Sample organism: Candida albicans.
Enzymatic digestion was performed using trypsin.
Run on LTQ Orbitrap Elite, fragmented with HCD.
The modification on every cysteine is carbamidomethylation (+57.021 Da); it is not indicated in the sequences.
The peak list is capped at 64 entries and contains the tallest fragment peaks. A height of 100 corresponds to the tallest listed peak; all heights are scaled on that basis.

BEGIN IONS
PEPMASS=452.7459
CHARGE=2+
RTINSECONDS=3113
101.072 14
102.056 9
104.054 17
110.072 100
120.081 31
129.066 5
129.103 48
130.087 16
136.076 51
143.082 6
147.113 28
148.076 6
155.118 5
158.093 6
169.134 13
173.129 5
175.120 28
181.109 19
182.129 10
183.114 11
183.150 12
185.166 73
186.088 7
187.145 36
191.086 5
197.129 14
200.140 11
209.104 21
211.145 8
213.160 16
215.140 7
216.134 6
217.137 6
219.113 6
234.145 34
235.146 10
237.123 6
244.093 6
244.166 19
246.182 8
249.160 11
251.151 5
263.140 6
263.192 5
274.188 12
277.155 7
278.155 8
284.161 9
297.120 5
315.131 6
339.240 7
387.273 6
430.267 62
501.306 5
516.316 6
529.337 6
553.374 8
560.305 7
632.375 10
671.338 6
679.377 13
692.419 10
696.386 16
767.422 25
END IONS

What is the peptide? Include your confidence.
HANFFLR, probability 85%

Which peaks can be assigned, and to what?
mz,ion
110.072,imm H
120.081,imm F
175.120,y(1)
767.422,y(6)
209.104,b(2)
181.109,a(2)
696.386,y(5)
158.093,y(1)-NH3